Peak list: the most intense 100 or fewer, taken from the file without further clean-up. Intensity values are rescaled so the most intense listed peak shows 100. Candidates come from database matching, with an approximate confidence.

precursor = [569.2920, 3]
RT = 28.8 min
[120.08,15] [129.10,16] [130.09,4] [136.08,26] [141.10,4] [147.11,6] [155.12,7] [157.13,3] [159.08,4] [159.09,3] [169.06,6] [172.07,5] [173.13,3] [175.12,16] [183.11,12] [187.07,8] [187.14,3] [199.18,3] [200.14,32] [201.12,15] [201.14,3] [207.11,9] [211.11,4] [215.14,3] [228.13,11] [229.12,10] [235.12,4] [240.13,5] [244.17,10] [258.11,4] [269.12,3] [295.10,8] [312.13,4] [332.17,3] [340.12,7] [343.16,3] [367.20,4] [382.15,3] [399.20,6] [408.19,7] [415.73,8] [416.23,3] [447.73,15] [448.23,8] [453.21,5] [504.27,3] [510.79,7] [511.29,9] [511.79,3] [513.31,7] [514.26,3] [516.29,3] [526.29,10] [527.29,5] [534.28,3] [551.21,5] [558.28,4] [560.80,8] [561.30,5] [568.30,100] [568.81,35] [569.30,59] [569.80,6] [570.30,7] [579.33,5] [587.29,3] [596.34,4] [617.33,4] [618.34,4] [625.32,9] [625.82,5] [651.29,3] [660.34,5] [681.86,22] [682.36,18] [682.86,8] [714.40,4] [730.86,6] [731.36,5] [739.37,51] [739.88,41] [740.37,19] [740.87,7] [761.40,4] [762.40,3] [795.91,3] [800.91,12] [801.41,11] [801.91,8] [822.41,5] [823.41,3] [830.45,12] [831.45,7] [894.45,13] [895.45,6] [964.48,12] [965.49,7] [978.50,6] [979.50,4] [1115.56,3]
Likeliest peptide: NLDIDRPTYTNLNR at M+1
Posterior probability: 90%
Modifications: none | Residues the ladder does not order: D5-R6, P7-Y9, N11-N13
Peak annotations: 136.08 immonium Y | 175.12 y1 | 200.14 a2 | 201.14 a2 M+1 | 211.11 b2-NH3 | 228.13 b2 | 343.16 b3 | 516.29 y4 | 617.33 y5 | 618.34 y5 M+1 | 625.32 y10 2+ | 625.82 y10 2+ M+1 | 681.86 y11 2+ | 682.36 y11 2+ M+1 | 682.86 y11 2+ M+2 | 730.86 y12-NH3 2+ | 731.36 y12-NH3 2+ M+1 | 739.37 y12 2+ | 739.88 y12 2+ M+1 | 740.37 y12 2+ M+2 | 740.87 y12 2+ M+3 | 795.91 y13 2+ | 978.50 y8 | 979.50 y8 M+1

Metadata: Proteolytic enzyme: trypsin. Fragmentation by HCD; spectra measured on Q Exactive.